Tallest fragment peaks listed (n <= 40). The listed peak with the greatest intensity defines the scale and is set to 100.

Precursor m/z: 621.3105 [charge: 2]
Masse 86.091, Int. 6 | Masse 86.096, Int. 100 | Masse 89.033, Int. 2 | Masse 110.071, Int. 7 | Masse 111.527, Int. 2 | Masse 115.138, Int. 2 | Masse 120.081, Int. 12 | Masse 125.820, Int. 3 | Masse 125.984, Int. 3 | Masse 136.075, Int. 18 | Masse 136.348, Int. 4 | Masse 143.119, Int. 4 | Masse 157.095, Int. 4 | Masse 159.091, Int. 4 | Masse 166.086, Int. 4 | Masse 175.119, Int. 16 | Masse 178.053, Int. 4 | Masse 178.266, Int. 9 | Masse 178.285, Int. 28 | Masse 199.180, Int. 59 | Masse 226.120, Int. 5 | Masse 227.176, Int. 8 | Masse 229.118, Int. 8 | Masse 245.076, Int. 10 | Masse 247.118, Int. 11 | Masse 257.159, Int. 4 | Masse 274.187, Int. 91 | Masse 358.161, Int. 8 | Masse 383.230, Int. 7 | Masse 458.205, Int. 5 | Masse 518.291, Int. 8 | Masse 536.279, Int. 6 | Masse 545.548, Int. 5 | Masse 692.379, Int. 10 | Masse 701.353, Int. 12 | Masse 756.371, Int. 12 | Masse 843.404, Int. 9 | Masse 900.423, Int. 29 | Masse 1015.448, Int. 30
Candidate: ILDGSGYFDVR
Match probability: 99%
Not ruled out: -
Share of listed intensity explained: 71%; Cleavages seen: 7 of 10; Species: Homo sapiens; Residues whose order the peaks leave open: G6-Y7, F8-D9
Explained peaks: 86.096 -> imm. L/I, 274.187 -> y2, 199.180 -> a2, 1015.448 -> y9, 900.423 -> y8, 136.075 -> imm. Y, 175.119 -> y1, 120.081 -> imm. F, 756.371 -> y6, 843.404 -> y7, 229.118 -> internal LD, 227.176 -> b2, 536.279 -> y4, 257.159 -> y2-NH3

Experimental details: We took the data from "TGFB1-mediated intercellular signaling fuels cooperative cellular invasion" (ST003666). The sample originates from Homo sapiens. Experimental condition: material: conditioned medium; strain: leader subpopulation. The peptides result from digestion with trypsin. Instrument = Thermo Orbitrap Fusion Lumos Tribrid; fragmentation = HCD.